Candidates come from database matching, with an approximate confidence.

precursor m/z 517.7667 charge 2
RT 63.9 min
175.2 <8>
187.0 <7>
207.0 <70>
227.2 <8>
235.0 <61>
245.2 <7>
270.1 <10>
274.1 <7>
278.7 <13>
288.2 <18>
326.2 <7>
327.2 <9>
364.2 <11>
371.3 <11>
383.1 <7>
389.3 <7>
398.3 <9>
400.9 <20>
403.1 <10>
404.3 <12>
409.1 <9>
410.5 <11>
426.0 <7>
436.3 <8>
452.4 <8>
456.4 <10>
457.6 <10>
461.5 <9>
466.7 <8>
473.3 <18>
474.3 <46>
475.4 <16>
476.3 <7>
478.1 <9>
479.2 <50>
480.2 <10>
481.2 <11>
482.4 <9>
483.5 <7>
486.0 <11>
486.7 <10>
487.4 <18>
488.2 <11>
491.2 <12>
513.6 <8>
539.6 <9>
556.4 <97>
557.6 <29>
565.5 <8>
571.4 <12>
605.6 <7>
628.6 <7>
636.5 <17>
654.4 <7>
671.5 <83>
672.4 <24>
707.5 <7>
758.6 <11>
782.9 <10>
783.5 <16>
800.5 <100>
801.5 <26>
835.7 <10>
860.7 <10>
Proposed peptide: SFEDPK(carb)LR
Probability correct: 0.85
Competing matches: n/a
Mods: carbamylation on K6
Error: -0.4 ppm
Measured neutral mass: 1033.519 Da
Peaks accounted for: 175.2 is y1, 235.0 is b2, 278.7 is y4^2+, 288.2 is y2, 364.2 is b3, 400.9 is y6^2+, 474.3 is y7^2+, 479.2 is b4, 480.2 is b4 isotope, 556.4 is y4, 557.6 is y4 isotope, 654.4 is y5-17, 671.5 is y5, 672.4 is y5 isotope, 800.5 is y6, 801.5 is y6 isotope

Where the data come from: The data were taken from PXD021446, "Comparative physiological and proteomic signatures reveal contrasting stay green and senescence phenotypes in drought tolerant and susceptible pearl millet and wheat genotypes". Species in the dataset: Triticum aestivum and [Pennisetum] glaucum subsp. monodii. SDS/phenol protein extraction, SDS-PAGE pre-fractionation, in-gel trypsin digestion; 1 µg peptides on EASY-Spray C18 50 cm column, 90 min gradient, nESI-MS/MS on LTQ Orbitrap Elite, top-20 CID data-dependent acquisition; NSAF label-free quantification. Sample details: extract: total protein, SDS-PAGE pre-fractionated, in-gel tryptic digest. Digestion was done with trypsin. Recorded with CID fragmentation (instrument: LTQ Orbitrap Elite). Expect fragment mass errors of up to 0.5 m/z.